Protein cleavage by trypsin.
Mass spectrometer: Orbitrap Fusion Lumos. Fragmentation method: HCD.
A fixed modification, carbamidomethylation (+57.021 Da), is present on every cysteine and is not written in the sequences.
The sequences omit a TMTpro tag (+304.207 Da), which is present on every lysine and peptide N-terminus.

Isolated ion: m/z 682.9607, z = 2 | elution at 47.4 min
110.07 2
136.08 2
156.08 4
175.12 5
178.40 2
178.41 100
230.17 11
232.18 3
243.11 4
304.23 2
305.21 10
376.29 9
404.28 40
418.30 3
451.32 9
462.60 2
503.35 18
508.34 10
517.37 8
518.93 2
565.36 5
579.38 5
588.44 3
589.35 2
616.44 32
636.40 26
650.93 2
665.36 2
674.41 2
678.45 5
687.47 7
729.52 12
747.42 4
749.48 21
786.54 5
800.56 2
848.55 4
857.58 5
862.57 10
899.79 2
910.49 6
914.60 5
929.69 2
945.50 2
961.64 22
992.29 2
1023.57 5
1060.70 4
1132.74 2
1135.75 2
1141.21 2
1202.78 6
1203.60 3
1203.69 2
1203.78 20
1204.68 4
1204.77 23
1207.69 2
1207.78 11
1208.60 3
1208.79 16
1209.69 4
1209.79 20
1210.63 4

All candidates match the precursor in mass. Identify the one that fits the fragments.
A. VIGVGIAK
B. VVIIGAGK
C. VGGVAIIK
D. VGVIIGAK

B - VVIIGAGK. b and y ions matched in the spectrum: 6 for A, 14 for B, 4 for C and 6 for D.

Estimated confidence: 0.99
Fragment assignments: 404.28 -> b1, 616.44 -> b3, 636.40 -> y4, 961.64 -> y7, 749.48 -> y5, 503.35 -> b2, 729.52 -> b4, 862.57 -> y6, 305.21 -> tag ion, 508.34 -> y2, 376.29 -> a1, 451.32 -> y1, 579.38 -> y3, 914.60 -> b7, 857.58 -> b6, 786.54 -> b5, 588.44 -> a3